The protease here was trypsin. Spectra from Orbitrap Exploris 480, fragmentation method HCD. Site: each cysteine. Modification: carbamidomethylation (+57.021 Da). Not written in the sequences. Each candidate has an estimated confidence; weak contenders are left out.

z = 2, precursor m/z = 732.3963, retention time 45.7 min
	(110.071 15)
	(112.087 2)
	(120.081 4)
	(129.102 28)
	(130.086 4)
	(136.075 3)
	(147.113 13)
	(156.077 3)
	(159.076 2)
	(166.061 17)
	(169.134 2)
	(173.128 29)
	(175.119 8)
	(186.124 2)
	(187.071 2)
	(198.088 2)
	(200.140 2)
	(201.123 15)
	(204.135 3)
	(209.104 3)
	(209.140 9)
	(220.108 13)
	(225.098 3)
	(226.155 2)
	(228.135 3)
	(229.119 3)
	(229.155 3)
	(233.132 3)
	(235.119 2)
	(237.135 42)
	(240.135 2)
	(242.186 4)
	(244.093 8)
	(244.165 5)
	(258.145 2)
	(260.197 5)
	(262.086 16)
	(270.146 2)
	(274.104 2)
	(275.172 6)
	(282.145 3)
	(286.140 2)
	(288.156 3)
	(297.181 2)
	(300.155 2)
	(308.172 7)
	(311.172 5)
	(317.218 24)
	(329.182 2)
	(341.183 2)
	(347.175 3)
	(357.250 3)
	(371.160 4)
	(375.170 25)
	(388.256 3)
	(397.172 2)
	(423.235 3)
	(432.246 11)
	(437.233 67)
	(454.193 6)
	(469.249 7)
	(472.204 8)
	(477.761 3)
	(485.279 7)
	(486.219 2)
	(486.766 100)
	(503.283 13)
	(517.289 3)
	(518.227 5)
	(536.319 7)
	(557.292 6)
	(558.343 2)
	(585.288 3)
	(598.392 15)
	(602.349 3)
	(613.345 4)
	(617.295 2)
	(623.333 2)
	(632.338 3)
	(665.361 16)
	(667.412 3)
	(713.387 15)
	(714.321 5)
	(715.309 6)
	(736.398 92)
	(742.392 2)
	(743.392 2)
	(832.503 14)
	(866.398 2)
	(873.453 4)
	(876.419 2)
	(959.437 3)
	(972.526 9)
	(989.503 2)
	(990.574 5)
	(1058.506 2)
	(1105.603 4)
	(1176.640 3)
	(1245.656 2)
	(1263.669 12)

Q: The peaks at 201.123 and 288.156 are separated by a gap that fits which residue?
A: Taking the difference yields 87.033, in agreement with serine (S), residue mass 87.032.

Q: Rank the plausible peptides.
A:
  TVSADGTPHPIIAGK - near certain, 99%

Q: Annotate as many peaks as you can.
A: 173.128 a2; 129.102 y1-18; 110.071 imm. H; 598.392 y6; 201.123 b2; 832.503 y8; 147.113 y1; 1263.669 y13; 275.172 y3; 990.574 y10; 1105.603 y11; 130.086 y1-17; 204.135 y2; 288.156 b3; 1176.640 y12; 388.256 y4; 632.338 y13(2+); 623.333 y13-18(2+); 258.145 y3-17; 270.146 b3-18; 1245.656 y13-18; 341.183 b4-18; 186.124 y2-18; 866.398 b9